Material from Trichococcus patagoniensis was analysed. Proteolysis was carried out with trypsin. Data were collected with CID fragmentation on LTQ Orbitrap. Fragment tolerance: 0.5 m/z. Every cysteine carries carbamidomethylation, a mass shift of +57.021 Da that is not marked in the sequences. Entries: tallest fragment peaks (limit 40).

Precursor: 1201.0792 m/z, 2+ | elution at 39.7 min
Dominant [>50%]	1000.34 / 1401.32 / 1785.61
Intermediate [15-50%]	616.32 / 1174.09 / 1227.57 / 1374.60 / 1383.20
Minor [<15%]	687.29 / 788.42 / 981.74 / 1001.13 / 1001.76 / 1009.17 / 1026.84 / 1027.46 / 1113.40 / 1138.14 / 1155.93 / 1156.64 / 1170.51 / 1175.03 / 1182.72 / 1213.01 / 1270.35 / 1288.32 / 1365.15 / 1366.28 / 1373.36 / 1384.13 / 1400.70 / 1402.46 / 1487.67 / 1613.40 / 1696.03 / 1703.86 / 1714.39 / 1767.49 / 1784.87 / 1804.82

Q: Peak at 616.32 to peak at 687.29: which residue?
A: Observed difference: 70.97. Matching residue: alanine (A). Residue mass: 71.04.

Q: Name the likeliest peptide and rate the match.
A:
  FYQASTSELFGGLPDTAPQSER (prob. 0.99)

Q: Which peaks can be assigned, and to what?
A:
1000.34: y9
1401.32: b13
1785.61: b17
1227.57: y12
616.32: y5
1374.60: y13
1170.51: y11
1113.40: y10
1402.46: b13 isotope
1288.32: b12
1487.67: y14
687.29: y6
788.42: y7
1270.35: b12-18
1009.17: b9-18
1703.86: y16
1027.46: b9
1804.82: y17
1613.40: b15
981.74: y19^2+

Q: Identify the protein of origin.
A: GDP-mannose 4,6-dehydratase (gmd, A0A2T5IQ36), residues 125 to 146.

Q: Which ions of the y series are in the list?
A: y5, y6, y7, y9, y10, y11, y12, y13, y14, y16, y17 and y19.